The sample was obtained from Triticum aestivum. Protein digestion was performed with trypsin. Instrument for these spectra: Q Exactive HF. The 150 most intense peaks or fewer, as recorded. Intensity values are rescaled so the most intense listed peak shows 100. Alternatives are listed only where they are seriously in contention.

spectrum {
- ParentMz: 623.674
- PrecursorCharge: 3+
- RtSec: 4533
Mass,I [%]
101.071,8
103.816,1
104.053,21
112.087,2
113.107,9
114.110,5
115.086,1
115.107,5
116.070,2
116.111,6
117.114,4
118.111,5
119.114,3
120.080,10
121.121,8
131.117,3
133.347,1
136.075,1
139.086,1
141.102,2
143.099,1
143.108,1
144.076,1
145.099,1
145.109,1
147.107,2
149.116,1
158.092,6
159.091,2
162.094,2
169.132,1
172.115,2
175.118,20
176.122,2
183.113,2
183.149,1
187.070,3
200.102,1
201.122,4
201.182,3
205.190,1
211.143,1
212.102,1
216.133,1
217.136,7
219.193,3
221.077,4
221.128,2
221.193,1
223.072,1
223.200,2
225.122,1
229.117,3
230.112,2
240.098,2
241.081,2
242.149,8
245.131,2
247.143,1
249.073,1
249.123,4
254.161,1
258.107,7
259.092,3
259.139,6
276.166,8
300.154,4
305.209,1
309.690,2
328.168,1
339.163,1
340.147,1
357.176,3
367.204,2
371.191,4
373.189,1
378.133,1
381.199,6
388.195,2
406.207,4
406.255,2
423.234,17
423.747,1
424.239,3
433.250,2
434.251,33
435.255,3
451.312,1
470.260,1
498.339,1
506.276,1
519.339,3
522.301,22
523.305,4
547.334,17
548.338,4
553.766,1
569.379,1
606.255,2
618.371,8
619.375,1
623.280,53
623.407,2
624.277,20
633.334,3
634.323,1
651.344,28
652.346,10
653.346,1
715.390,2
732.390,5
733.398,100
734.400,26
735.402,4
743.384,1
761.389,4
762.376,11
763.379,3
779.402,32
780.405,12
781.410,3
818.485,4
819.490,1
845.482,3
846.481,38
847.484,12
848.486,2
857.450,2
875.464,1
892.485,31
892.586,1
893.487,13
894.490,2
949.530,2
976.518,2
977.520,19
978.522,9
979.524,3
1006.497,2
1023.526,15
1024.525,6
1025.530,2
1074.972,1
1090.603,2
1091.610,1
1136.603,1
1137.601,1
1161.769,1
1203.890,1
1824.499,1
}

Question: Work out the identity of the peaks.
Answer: 175.12 -> y(1) | 276.17 -> y(2) | 423.23 -> y(3) | 522.30 -> y(4) | 651.34 -> y(5) | 779.40 -> y(6) | 892.49 -> y(7) | 1023.53 -> y(8) | 1136.60 -> y(9) | 434.25 -> b(1) | 547.33 -> b(2) | 618.37 -> b(3) | 733.40 -> b(4) | 846.48 -> b(5) | 977.52 -> b(6) | 1090.60 -> b(7) | 158.09 -> y(1)-NH3 | 259.14 -> y(2)-NH3 | 406.21 -> y(3)-NH3 | 633.33 -> y(5)-H2O | 634.32 -> y(5)-NH3 | 761.39 -> y(6)-H2O | 762.38 -> y(6)-NH3 | 381.20 -> y(6)-H2O++ | 875.46 -> y(7)-NH3 | 1006.50 -> y(8)-NH3 | 715.39 -> b(4)-H2O | 406.26 -> a(1) | 519.34 -> a(2) | 818.49 -> a(5) | 949.53 -> a(6) | 187.07 -> int. AD | 201.12 -> int. DI-CO | 217.14 -> int. IM-CO | 221.13 -> int. FT-CO | 229.12 -> int. DI | 230.11 -> int. QE-CO | 240.10 -> int. QE-H2O | 242.15 -> int. LQ | 245.13 -> int. IM | 247.14 -> int. VF | 249.12 -> int. FT | 258.11 -> int. QE | 300.15 -> int. IAD | 339.16 -> int. QEV-H2O | 357.18 -> int. QEV | 371.19 -> int. LQE | 373.19 -> int. MLQ | 470.26 -> int. LQEV | 101.07 -> imm(Q) | 104.05 -> imm(M) | 112.09 -> imm(R-NH3) | 305.21 -> tag ion | 113.11 -> reporter | 114.11 -> reporter | 115.11 -> reporter | 116.11 -> reporter | 117.11 -> reporter | 118.11 -> reporter | 119.11 -> reporter | 121.12 -> reporter | 176.12 -> y(1) isotope | 424.24 -> y(3) isotope | 435.26 -> b(1) isotope | 523.31 -> y(4) isotope | 548.34 -> b(2) isotope | 619.38 -> b(3) isotope | 652.35 -> y(5) isotope | 653.35 -> y(5) 2nd isotope | 734.40 -> b(4) isotope | 735.40 -> b(4) 2nd isotope | 763.38 -> y(6)-NH3 isotope | 780.41 -> y(6) isotope | 781.41 -> y(6) 2nd isotope | 819.49 -> a(5) isotope | 847.48 -> b(5) isotope | 848.49 -> b(5) 2nd isotope | 893.49 -> y(7) isotope | 894.49 -> y(7) 2nd isotope | 978.52 -> b(6) isotope | 979.52 -> b(6) 2nd isotope | 1024.53 -> y(8) isotope | 1025.53 -> y(8) 2nd isotope | 1091.61 -> b(7) isotope | 1137.60 -> y(9) isotope

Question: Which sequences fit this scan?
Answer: (itraq8)-EIADIMLQEVFTR (secure, 99%)

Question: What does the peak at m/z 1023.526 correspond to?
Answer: You are looking at y(8) at m/z 1023.526, which corresponds to the last 8 residues (MLQEVFTR), charge 1+.

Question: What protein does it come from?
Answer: Clp R domain-containing protein (LOC123102898, A0A3B6KF51), residues 820 to 832 (not unique: other genes encoding it, 1).